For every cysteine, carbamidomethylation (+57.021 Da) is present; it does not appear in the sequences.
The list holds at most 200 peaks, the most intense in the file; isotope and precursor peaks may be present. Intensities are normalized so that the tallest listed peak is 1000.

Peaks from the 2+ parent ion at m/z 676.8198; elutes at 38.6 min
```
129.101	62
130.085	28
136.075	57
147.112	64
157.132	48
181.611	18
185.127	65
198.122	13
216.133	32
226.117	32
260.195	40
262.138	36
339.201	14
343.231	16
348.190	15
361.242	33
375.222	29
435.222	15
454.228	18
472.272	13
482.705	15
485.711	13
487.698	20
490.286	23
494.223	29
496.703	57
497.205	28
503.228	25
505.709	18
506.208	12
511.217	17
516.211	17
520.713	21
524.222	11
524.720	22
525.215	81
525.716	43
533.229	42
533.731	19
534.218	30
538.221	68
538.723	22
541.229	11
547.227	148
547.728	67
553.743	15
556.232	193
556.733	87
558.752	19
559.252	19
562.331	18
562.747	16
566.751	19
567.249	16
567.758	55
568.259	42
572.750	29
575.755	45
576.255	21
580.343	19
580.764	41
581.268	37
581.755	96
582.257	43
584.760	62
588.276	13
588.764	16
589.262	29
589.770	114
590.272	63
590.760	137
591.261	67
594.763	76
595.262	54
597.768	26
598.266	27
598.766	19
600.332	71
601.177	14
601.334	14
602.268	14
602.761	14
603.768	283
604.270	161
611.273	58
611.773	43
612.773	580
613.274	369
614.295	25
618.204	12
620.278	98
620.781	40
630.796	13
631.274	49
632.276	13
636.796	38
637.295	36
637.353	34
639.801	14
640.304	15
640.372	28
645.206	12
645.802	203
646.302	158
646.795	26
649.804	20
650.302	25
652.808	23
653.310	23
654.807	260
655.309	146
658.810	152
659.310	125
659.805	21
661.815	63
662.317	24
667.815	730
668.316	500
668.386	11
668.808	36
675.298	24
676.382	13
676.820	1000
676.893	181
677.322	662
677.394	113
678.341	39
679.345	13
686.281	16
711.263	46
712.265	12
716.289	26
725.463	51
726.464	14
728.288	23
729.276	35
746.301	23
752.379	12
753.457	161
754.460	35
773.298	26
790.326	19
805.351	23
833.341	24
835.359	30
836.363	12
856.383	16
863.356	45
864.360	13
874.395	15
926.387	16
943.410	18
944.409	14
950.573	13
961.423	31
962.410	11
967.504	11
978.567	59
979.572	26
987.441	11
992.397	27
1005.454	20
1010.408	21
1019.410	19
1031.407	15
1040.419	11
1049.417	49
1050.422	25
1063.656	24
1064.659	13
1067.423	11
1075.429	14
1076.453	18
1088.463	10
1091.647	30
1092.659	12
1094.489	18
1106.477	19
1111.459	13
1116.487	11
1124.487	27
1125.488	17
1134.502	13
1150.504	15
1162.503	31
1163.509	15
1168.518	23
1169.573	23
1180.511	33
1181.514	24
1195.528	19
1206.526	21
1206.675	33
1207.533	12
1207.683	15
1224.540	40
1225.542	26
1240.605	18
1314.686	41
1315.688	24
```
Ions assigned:
* 676.82 = parent²⁺
* 667.82 = parent-H2O²⁺
* 677.32 = parent²⁺ isotope
* 668.32 = parent-H2O²⁺ isotope
* 603.77 = b10²⁺
* 604.27 = b10²⁺ isotope
* 547.23 = b9²⁺
* 620.28 = y10²⁺
* 594.76 = b10-H2O²⁺
* 538.22 = b9-H2O²⁺
* 547.73 = b9²⁺ isotope
* 185.13 = b2
* 147.11 = y1
* 584.76 = y9²⁺
* 129.10 = y1-H2O
* 611.27 = y10-H2O²⁺
* 496.70 = b8²⁺
* 136.08 = Y immonium
* 595.26 = b10-H2O²⁺ isotope
* 157.13 = a2
* 863.36 = b7
* 575.76 = y9-H2O²⁺
* 611.77 = y10-H2O²⁺ isotope
* 260.20 = y2
* 620.78 = y10²⁺ isotope
* 637.35 = y5
* 361.24 = y3
* 835.36 = a7
* 494.22 = y8-H2O²⁺
* 130.09 = y1-NH3
* 497.21 = b8²⁺ isotope
* 992.40 = b8
* 716.29 = b6
* 773.30 = y6-NH3
* 503.23 = y8²⁺
* 490.29 = y4
* 1168.52 = y9
* 538.72 = b9-H2O²⁺ isotope
* 1206.53 = b10
* 576.26 = y9-H2O²⁺ isotope
* 487.70 = b8-H2O²⁺
* 1005.45 = y8
* 790.33 = y6
* 343.23 = y3-H2O
* 1150.50 = y9-H2O
* 435.22 = b4
* 348.19 = b3
* 1075.43 = b9-H2O
* 864.36 = b7 isotope
* 472.27 = y4-H2O
* 836.36 = a7 isotope
* 1207.53 = b10 isotope
* 987.44 = y8-H2O
First choice: IAYSKDFETLK and a calcium ion in place of two protons (+37.947 Da), position not fixed by the fragments - fairly confident
Source protein: Glutathione S-transferase class-mu 26 kDa isozyme (P08515) | Protein positions: 109-119 | Organism: Schistosoma japonicum | Measured neutral mass: 1351.625 Da

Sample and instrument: organism=Mus musculus. Conditions of this sample: material: neutrophils; treatment: fMLP; bait GST-Rac1-G15A; extract: GST-Rac1-G15A pull-down, high-pH reversed-phase fractions. Protein digestion was performed with trypsin. Precursors were fragmented using HCD; instrument: Orbitrap Fusion Lumos.